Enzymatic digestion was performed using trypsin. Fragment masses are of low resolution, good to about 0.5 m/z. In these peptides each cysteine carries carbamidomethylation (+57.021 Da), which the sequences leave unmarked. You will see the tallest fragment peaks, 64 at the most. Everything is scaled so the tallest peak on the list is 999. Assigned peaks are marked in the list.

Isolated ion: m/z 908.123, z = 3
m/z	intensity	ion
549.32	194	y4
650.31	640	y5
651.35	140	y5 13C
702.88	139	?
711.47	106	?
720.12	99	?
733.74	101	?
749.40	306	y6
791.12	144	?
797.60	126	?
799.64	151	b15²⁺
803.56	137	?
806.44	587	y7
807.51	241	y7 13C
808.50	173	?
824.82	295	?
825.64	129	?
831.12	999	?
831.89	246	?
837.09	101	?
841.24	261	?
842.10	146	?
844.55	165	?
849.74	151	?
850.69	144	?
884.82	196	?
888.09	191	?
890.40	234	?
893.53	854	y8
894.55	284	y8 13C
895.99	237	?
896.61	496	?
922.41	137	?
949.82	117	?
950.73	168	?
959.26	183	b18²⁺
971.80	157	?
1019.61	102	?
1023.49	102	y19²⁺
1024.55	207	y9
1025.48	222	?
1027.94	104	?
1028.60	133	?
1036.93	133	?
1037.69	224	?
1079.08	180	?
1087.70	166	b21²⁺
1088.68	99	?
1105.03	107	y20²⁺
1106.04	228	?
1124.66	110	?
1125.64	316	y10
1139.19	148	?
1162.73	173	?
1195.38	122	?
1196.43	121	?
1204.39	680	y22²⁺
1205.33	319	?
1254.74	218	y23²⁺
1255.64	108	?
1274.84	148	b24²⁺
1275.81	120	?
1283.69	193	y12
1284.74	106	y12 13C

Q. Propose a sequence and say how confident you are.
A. LTTPTYGDLNHLISATMSGVTTCLR - secure, 99%